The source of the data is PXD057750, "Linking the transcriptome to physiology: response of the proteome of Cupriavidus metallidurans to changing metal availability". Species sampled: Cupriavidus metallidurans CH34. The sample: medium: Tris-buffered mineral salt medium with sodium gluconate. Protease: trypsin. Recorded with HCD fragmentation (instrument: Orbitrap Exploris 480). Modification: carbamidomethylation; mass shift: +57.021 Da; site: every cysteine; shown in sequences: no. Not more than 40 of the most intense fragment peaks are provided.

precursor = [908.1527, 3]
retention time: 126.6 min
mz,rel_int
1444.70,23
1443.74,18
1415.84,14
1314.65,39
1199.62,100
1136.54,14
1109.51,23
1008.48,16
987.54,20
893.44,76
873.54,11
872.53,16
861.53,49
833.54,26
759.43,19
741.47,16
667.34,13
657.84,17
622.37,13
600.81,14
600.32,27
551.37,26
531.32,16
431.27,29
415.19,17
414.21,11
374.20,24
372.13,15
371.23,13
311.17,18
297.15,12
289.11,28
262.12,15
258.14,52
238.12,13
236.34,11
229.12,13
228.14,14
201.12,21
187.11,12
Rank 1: RLPALPNVPTLAEAGLTDPEFQSTGK (fairly confident)
Mods: none
Elemental formula: C121H196N32O39
Calculated monoisotopic mass: 2721.4337 Da
Mass error: +0.9 ppm
Explained intensity: 33%
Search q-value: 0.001
From protein: Extra-cytoplasmic Solute Receptor (bug, Q1LKB4)
Order not fixed by the main ion series: R1-L5, P6-V8, P9-A12, E13-L16, T17-D18, P19-E20, F21-K26
Peak identities:
y_6	667.34
y_8	893.44
y_10	1109.51
b_5	551.37
b_8	861.53
b_8^2	431.27
b_12^2	622.37
y_2-NH3	187.11
y_4-H2O	374.20
a_8	833.54
internal PNV	311.17